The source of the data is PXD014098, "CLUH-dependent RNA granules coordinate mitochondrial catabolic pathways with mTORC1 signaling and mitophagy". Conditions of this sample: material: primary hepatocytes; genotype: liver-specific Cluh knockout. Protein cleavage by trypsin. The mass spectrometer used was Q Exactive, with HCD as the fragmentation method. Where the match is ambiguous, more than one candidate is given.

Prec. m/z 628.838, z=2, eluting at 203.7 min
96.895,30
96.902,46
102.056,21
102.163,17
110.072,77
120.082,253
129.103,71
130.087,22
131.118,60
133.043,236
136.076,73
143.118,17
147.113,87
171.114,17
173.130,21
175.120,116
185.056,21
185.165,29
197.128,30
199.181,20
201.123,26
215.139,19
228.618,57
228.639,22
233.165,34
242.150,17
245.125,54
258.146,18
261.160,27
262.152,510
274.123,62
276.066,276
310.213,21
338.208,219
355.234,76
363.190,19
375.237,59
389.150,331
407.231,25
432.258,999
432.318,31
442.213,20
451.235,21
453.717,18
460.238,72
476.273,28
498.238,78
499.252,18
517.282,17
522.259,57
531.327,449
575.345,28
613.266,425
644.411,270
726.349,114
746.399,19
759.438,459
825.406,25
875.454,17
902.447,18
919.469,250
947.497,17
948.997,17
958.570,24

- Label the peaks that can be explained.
  175.120: y1
262.152: y2
375.237: y3
432.258: y4
531.327: y5
644.411: y6
759.438: y7
919.469: y8
460.238: y8(2+)
338.208: b3
498.238: b4
613.266: b5
726.349: b6
245.125: y2-17
902.447: y8-17
451.235: y8-18(2+)
197.128: a2
310.213: a3
143.118: int(GI-28)
171.114: int(GI)
173.130: int(IS-28)
201.123: int(IS)
258.146: int(GIS)
274.123: int(LC[Carbamidomethyl])
276.066: int(C[Carbamidomethyl]D)
389.150: int(LC[Carbamidomethyl]D)
133.043: immonium C(cam)

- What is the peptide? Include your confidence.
  [Gln->pyro-Glu]-QLLC[Carbamidomethyl]DLVGISR, almost certain